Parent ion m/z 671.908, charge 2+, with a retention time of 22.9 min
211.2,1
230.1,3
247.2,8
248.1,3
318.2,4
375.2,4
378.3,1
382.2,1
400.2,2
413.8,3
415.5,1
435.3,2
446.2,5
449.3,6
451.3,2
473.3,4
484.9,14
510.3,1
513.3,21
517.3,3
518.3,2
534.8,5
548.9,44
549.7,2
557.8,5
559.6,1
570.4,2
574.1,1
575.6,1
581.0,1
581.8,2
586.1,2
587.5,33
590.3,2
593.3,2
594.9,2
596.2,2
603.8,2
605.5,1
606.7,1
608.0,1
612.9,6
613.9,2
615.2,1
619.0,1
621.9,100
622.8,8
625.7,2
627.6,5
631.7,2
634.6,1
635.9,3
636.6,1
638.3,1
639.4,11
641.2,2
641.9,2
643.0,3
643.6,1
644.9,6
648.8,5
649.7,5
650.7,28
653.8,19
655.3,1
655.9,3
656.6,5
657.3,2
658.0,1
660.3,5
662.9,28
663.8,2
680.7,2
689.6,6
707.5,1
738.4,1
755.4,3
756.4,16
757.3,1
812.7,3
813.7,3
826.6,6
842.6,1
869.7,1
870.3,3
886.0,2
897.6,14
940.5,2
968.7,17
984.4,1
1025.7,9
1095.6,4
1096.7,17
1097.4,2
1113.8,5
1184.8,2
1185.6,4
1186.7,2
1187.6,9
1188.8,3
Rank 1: (tmt)-EQVLGNPK(tmt)
Assignment confidence: highly likely
PTMs: a TMT 6/10/11-plex tag on the N-terminus and a TMT 6/10/11-plex tag on K8 | Elemental formula: C54[13C]8H105N13[15N]2O17 | From protein: Netrin-4 (Ntn4, Q9JI33) | Organism: Mus musculus | Observed mass: 1341.801 Da
Interpreted peaks:
473.3 y2
587.5 y3
662.9 parent-18(2+)
756.4 b5
757.3 b5 iso1

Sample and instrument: Species: Mus musculus. Proteins were subjected to digestion with trypsin. Instrument and fragmentation method: Orbitrap Eclipse, CID. Low-resolution MS/MS; allow 0.5 m/z on fragment masses.